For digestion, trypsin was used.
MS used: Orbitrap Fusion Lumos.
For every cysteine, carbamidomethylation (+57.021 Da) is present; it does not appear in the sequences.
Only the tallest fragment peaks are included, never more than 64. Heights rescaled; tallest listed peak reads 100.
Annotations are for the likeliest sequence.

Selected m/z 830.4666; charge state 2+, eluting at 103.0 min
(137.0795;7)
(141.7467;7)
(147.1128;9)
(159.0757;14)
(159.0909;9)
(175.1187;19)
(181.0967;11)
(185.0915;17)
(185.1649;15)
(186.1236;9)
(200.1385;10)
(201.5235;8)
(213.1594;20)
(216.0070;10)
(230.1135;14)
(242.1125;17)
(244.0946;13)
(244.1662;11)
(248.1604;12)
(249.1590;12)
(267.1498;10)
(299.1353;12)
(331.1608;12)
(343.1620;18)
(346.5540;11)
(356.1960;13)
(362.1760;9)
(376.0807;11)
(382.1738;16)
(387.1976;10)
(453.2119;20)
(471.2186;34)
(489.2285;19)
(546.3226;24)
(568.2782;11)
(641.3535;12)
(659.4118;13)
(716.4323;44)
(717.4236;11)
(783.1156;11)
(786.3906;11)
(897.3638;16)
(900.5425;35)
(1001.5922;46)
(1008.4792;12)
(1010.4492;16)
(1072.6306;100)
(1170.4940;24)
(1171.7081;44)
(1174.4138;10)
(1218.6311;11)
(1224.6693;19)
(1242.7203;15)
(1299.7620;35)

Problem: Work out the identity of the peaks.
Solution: 147.1128 = y1+; 159.0757 = b2+; 230.1135 = int TGA; 242.1125 = b3-H2O+; 248.1604 = y2+; 331.1608 = int ATTG; 343.1620 = b4-H2O+; 471.2186 = b6-H2O+; 489.2285 = b6+; 546.3226 = y5+; 659.4118 = y6+; 716.4323 = y7+; 900.5425 = y9+; 1001.5922 = y10+; 1072.6306 = y11+; 1171.7081 = y12+; 1242.7203 = y13+; 1299.7620 = y14+

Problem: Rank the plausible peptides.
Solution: SATTGAVATALGLNALTK
Certainty: near certain, 99%

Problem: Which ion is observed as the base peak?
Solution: The peak at m/z 1072.6306 is assigned to y11+, which represents the last 11 residues (ATALGLNALTK), charge 1+.

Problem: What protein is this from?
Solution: Sideroflexin-1 (SFXN1, Q9H9B4), residues 153 to 170.

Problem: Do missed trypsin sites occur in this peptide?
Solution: No.

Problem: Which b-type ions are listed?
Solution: b2 and b6.